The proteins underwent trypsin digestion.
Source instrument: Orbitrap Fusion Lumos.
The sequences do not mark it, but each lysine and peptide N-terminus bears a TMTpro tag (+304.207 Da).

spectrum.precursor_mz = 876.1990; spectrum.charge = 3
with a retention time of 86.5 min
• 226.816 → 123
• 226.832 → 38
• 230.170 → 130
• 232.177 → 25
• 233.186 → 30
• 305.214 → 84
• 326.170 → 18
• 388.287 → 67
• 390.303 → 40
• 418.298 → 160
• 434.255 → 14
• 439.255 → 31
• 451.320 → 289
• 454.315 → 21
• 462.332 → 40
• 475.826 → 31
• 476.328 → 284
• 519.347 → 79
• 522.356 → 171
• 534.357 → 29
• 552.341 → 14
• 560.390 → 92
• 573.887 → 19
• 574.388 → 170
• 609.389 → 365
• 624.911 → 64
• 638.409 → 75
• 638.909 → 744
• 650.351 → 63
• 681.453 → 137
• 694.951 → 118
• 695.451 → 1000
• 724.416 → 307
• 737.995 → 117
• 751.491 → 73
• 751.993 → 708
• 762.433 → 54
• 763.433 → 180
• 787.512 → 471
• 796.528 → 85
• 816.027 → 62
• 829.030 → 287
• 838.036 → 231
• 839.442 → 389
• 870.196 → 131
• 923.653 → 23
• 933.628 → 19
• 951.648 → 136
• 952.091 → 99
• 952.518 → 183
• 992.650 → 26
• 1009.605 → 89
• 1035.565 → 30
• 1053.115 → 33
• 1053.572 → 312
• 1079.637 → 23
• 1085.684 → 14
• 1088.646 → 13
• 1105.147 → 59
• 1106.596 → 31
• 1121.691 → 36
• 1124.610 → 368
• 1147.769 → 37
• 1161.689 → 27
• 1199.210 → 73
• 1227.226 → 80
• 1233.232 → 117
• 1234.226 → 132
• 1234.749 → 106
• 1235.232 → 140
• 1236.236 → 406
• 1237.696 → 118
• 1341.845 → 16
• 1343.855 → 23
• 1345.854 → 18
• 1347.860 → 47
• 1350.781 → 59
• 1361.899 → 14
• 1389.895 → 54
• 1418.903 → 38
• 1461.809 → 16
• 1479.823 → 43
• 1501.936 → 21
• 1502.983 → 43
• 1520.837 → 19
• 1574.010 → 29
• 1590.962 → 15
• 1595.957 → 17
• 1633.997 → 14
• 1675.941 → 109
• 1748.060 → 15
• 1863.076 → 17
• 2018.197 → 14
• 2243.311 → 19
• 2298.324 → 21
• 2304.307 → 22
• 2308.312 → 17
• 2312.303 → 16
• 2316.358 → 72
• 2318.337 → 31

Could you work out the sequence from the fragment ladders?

The precursor's neutral mass is 2625.575 Da, given m/z 876.1990 and charge 3+.

y series (read from the C-terminus; start 19.018, water plus a proton):
y1 451.320: +432.302 = K(+304.21)
y2 522.356: +71.036 = A
y3 609.389: +87.033 = S
y4 724.416: +115.027 = D
y5 839.442: +115.026 = D
y6 952.518: +113.076 = L/I
y7 1053.572: +101.054 = T
y8 1124.610: +71.038 = A
y9 1237.696: +113.086 = L/I
y10 1350.781: +113.085 = L/I
y11 1479.823: +129.042 = E
y13 1675.941: +196.118 = maybe P + V; order not shown
Last y -> MH+ (whole peptide): 950.64 = a gap (residues unknown)

b ions in order from the N-terminus, measured from a proton (1.007):
b1 418.298: +417.291 = L/I with the terminal +304.21
b2 519.347: +101.049 = T
b3 951.648: +432.301 = K(+304.21)
b5 1147.769: +196.121 = maybe P + V; order not shown
b7 1389.895: +242.126 = maybe E + L/I; order not shown
b8 1502.983: +113.088 = L/I
b9 1574.010: +71.027 = A
b ion 2018.197: +444.187 = a gap (residues unknown)
Step from the last b ion to MH+ less water: 590.37 = a gap (residues unknown)

From these steps alone: LTK<gap 196.121>ELLATLDDSAK. Any L could be I.

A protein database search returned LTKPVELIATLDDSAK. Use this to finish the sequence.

196.121 = PV (calculated 196.121)
The whole peptide comes to 2625.577 Da, against 2625.575 measured.

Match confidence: high, 99%
Assigned peaks: 305.214 tag ion | 326.170 internal-PVE | 390.303 a1 | 418.298 b1 | 439.255 internal-PVEL | 451.320 y1 | 476.328 b3++ | 519.347 b2 | 522.356 y2 | 534.357 internal-TK | 552.341 internal-PVELI | 574.388 b5++ | 609.389 y3 | 638.909 b6++ | 695.451 b7++ | 724.416 y4 | 751.993 b8++ | 787.512 b9++ | 829.030 b10-H2O++ | 838.036 b10++ | 839.442 y5 | 870.196 precursor-H2O+++ | 923.653 a3 | 951.648 b3 | 952.091 b12++ | 952.518 y6 | 1009.605 b13++ | 1035.565 y7-H2O | 1053.115 b14++ | 1053.572 y7 | 1079.637 b15-H2O++ | 1088.646 b15++ | 1105.147 y15++ | 1106.596 y8-H2O | 1124.610 y8 | 1147.769 b5 | 1237.696 y9 | 1350.781 y10 | 1361.899 a7 | 1389.895 b7 | 1461.809 y11-H2O | 1479.823 y11 | 1502.983 b8 | 1574.010 b9 | 1675.941 y13 | 2018.197 b13